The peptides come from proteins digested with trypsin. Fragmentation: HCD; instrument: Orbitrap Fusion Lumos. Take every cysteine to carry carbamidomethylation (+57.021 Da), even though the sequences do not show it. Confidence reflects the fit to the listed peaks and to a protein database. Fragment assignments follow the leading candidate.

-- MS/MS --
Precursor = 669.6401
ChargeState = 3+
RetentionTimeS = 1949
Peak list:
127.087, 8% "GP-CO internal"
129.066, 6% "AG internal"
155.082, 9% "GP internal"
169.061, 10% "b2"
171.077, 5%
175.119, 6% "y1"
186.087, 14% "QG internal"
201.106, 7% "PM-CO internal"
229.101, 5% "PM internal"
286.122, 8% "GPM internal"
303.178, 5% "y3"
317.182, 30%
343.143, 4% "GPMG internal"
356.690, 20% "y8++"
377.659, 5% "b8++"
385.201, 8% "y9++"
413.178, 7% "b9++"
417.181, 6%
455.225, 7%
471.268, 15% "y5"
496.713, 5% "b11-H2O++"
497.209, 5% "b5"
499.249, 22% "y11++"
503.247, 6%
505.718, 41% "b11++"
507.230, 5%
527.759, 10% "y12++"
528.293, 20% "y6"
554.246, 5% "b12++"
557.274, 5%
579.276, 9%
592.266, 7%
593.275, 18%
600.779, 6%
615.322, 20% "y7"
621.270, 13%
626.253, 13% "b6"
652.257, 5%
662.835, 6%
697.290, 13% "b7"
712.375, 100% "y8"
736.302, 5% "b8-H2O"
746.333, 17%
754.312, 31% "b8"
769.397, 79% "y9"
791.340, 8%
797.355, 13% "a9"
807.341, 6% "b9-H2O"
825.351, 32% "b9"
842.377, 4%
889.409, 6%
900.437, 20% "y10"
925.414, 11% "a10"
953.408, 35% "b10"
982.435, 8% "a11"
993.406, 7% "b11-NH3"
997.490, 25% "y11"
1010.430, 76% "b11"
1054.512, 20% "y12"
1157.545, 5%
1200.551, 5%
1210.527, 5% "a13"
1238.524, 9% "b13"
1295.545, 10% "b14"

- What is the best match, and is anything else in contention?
  [Gln->pyro-Glu]-QGDRGEAGAQGPMGPSGPAGAR
Probability correct: 99%

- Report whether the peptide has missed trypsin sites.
  Missed after R4; count 1.

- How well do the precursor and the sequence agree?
  Calc. m/z 669.6414, error -2.0 ppm.